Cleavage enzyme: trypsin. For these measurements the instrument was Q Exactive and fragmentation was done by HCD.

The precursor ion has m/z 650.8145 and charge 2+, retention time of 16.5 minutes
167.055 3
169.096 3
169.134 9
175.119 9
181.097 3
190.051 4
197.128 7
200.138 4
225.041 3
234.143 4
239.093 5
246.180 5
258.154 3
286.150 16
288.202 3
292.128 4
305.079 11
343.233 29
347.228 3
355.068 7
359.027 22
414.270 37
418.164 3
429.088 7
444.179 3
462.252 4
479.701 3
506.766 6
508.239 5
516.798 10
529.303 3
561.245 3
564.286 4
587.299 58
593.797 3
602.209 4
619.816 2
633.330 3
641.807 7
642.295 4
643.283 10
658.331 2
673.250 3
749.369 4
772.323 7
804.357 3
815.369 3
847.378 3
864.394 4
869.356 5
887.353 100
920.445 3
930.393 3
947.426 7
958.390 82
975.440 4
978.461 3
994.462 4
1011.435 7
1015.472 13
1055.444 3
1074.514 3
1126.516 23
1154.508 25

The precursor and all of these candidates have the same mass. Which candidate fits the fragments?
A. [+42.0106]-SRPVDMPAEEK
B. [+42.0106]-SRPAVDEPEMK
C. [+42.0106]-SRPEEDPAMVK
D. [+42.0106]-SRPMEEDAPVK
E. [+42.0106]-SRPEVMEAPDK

[+42.0106]-SRPMEEDAPVK, choice D. In terms of matched b and y ions, the counts are 4 for A, 5 for B, 6 for C, 15 for D and 4 for E.

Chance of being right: 99%
Peak identities:
887.353 b7
958.390 b8
414.270 y4
343.233 y3
1154.508 b10
1126.516 a10
286.150 b2
1015.472 y9
643.283 b5
169.134 int PV-CO
197.128 int PV
772.323 b6
641.807 parent-H2O²⁺
508.239 y9²⁺
246.180 y2
642.295 parent-NH3²⁺
602.209 int PMEED
444.179 b7²⁺
930.393 a8
169.096 int AP
258.154 a2
479.701 b8²⁺
1055.444 b9
673.250 int PMEEDA
658.331 y6